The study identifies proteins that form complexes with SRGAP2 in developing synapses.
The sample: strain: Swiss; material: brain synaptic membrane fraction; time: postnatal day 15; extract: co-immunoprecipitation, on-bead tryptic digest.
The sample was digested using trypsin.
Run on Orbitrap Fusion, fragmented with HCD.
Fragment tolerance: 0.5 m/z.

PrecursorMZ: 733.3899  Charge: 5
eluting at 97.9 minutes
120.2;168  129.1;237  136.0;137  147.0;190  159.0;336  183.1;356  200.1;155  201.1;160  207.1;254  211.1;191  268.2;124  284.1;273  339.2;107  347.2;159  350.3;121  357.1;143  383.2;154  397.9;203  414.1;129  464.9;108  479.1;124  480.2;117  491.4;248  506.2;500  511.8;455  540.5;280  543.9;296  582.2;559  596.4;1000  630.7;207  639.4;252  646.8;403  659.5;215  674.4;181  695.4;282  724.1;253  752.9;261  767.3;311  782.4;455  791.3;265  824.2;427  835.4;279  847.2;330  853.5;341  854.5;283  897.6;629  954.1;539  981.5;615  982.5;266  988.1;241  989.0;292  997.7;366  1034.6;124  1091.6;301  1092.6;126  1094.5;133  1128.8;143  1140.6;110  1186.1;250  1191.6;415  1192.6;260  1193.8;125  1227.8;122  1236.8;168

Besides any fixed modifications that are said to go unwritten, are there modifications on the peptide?
None.

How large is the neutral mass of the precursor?
The m/z less the proton mass (1.00728), all multiplied by 5, is 3661.913 Da.

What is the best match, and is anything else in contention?
1) QVIREDLGKEIHDLFLSFDDTPLGAASLAQVHK | very strong

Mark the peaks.
Imm-F at 120.2 | y1-18 at 129.1 | y1 at 147.0 | a2 at 200.1 | b2-17 at 211.1 | y2 at 284.1 | y3 at 383.2 | y10^2 at 491.4 | y5 at 582.2 | y12^2 at 596.4 | y13^2 at 646.8 | y6 at 695.4 | b13^2 at 767.3 | y7 at 782.4 | b20^3 at 791.3 | b14^2 at 824.2 | y16^2 or y8-18 at 835.4 | y8 at 853.5 | b15^2 at 897.6 | b16^2 at 954.1 | y10 at 981.5 | y10 isotope at 982.5 | b17^2 at 997.7 | y11 at 1094.5 | b19^2 at 1128.8 | b20^2 at 1186.1 | y12 at 1191.6 | y12 isotope at 1192.6 | b21^2 at 1236.8

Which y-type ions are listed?
y1, y2, y3, y5, y6, y7, y8, y10, y11, y12 and y13.

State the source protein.
AarF domain-containing protein kinase 1 (Adck1, Q9D0L4), residues 132 to 164.